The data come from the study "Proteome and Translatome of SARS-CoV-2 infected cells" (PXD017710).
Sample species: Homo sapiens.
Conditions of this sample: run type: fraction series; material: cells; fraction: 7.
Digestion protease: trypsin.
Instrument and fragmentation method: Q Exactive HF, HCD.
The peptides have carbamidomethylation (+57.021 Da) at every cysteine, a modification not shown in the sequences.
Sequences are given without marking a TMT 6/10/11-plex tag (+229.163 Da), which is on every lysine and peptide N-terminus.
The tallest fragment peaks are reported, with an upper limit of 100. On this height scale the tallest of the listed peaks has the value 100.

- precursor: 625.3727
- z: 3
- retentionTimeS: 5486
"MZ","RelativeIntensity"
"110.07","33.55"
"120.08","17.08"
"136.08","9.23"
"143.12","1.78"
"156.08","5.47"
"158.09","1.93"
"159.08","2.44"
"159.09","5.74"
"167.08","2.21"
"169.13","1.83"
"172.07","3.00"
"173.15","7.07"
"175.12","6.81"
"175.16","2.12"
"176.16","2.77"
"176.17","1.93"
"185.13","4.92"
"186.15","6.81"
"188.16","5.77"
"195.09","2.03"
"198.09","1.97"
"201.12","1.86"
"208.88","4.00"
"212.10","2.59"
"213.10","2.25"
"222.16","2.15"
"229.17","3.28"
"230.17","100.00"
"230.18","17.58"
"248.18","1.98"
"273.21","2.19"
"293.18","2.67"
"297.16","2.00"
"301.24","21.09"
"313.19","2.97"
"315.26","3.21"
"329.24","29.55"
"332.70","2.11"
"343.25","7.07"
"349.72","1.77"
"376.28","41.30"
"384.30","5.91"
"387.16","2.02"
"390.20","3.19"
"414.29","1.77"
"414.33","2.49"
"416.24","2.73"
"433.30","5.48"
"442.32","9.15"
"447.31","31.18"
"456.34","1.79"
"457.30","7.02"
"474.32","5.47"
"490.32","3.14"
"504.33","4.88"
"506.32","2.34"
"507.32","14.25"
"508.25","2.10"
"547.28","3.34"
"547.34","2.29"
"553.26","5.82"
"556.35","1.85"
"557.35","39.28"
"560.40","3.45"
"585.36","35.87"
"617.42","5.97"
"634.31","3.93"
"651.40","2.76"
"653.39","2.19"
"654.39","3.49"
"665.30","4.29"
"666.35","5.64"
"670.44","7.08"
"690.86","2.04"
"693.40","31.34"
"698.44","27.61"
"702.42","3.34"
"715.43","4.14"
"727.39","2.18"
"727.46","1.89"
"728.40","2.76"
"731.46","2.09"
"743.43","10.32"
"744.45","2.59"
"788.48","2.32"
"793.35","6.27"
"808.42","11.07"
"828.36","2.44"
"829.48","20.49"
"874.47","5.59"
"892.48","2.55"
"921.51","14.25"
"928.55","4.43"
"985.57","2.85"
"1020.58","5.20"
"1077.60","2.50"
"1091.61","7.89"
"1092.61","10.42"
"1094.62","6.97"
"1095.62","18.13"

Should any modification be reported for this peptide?
No, there is none to report.

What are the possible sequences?
LNQIMVGTGNGLAK (prob. 0.99)

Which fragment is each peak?
230.17	cleaved tag
376.28	y1
585.36	b3
447.31	y2
698.44	b4
829.48	b5
670.44	a4
343.25	b1
457.30	b2
617.42	y4
928.55	b6
560.40	y3
315.26	a1
985.57	b7
788.48	y6
731.46	y5

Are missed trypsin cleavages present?
No.